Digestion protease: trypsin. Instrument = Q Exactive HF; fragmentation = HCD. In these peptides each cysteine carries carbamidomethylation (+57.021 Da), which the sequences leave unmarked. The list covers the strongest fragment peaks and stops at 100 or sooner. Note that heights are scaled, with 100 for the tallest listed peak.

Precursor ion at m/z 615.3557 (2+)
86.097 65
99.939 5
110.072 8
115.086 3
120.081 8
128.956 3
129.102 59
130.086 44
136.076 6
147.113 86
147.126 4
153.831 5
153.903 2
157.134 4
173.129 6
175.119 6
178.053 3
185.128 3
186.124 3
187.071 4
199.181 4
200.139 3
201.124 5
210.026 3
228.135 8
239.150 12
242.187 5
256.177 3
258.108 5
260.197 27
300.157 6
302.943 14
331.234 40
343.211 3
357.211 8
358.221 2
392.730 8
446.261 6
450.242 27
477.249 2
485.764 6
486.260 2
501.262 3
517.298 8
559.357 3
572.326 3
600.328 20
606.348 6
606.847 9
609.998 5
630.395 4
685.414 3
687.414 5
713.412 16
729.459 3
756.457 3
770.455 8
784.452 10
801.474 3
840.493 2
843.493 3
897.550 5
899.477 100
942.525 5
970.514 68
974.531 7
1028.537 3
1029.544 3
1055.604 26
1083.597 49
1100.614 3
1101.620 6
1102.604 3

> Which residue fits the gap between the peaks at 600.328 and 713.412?
The gap comes to 113.084. The residue that fits is leucine or isoleucine (L/I), residue mass 113.084.

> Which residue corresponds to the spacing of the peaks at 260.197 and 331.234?
Subtraction gives 71.037, which matches the residue mass of alanine (A) (71.037).

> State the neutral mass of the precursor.
1228.697 Da = 2 × (m/z − 1.00728).

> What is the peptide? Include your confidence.
VRMNVLADALK, almost certain

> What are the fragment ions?
m/z 86.097: imm L/I
m/z 129.102: y1-H2O
m/z 130.086: y1-NH3
m/z 147.113: y1
m/z 157.134: int(LA-CO)
m/z 185.128: int(LA)
m/z 187.071: int(AD)
m/z 239.150: b2-NH3
m/z 242.187: y2-H2O
m/z 256.177: b2
m/z 258.108: int(ADA)
m/z 260.197: y2
m/z 300.157: int(LAD)
m/z 331.234: y3
m/z 357.211: b6^2+
m/z 392.730: b7^2+
m/z 446.261: y4
m/z 450.242: b8^2+
m/z 477.249: b9-NH3^2+
m/z 485.764: b9^2+
m/z 501.262: b4
m/z 517.298: y5
m/z 600.328: b5
m/z 606.348: precursor-H2O^2+
m/z 606.847: precursor-NH3^2+
m/z 685.414: a6
m/z 713.412: b6
m/z 756.457: a7
m/z 784.452: b7
m/z 843.493: y8
m/z 899.477: b8
m/z 942.525: a9
m/z 970.514: b9
m/z 974.531: y9
m/z 1055.604: a10
m/z 1083.597: b10

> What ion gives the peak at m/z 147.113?
The identity of the m/z 147.113 peak is y1: the last residue (K), charge 1+.

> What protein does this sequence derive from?
Small ribosomal subunit protein uS8 (RPS15A, P62244), residues 2 to 12.

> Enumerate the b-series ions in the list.
b2, b4, b5, b6, b7, b8, b9 and b10.

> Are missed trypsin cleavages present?
No cut occurred after R2, so the count is 1.